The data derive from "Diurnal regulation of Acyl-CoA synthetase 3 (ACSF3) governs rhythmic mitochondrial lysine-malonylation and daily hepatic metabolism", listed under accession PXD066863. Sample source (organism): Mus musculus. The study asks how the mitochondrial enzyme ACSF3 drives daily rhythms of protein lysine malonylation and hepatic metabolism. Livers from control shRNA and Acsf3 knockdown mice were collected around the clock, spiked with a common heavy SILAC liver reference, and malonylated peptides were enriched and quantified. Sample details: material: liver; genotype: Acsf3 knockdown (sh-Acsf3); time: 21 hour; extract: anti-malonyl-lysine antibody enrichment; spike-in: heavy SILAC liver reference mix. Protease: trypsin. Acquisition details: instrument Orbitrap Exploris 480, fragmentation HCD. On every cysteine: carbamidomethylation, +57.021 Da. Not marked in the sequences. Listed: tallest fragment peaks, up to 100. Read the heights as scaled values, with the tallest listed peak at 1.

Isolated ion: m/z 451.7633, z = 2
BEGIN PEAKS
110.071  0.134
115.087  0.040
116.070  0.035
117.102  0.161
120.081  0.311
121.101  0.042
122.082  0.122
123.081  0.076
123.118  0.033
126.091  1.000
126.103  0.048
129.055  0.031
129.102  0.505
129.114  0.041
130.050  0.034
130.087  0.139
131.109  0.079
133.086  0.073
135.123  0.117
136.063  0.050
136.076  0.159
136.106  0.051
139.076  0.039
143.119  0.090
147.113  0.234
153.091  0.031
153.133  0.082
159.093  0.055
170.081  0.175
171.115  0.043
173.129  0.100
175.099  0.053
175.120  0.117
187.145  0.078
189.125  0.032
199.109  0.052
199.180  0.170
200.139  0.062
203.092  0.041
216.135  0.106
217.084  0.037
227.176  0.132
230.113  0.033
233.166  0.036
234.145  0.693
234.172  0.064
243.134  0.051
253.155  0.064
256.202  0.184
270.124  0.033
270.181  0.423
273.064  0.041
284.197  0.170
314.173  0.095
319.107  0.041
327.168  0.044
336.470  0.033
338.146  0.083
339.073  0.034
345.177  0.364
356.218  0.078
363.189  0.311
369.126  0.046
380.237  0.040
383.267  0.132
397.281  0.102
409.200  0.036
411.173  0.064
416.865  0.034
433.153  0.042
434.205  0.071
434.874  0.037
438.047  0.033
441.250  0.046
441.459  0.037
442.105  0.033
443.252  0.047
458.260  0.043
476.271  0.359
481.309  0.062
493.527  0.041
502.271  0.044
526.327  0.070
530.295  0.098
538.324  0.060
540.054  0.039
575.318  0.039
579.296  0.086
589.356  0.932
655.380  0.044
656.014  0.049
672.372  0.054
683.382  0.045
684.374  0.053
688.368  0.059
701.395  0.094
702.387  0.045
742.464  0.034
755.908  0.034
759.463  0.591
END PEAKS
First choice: VK[Malonyl]LIESK, probability 0.98
Modified residues: malonylation on K2
Bonds covered: 5 of 6
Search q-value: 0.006
Precursor neutral mass: 901.512 Da
Stretches of unproven order: V1-K2
Peak identities: 589.356 y5, 234.145 y2, 129.102 y1-H2O, 345.177 y3-H2O, 476.271 y4, 363.189 y3, 147.113 y1, 130.087 y1-NH3, 216.135 y2-H2O, 314.173 b2, 356.218 internal-LIE, 443.252 parent-NH3(2+), 458.260 y4-H2O